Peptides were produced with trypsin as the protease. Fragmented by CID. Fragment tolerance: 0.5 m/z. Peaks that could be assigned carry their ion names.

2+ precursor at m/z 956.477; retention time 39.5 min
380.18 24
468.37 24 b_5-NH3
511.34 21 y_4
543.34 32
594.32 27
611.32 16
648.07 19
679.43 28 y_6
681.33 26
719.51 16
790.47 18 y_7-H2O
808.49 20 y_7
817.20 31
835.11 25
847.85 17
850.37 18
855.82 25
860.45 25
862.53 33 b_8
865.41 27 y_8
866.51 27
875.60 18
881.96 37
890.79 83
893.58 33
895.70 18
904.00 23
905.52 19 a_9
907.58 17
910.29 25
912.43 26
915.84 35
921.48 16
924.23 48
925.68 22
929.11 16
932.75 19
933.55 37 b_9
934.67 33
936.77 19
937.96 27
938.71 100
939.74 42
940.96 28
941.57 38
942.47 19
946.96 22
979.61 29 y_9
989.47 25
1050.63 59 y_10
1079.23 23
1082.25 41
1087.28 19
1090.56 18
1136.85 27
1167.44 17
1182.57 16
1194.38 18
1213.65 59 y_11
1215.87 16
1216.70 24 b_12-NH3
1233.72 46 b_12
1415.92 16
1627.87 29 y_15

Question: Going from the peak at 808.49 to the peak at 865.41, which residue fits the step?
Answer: gap=56.92; residue=glycine (G); residue mass=57.02

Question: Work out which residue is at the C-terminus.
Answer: L/I = leucine or isoleucine.

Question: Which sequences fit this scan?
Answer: GVQAETIYANGEPAHEIL
ID confidence: 99%

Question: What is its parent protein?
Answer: Universal stress protein YxiE (yxiE, P42297), residues 86 to 103.

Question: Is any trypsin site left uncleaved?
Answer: Count: 0.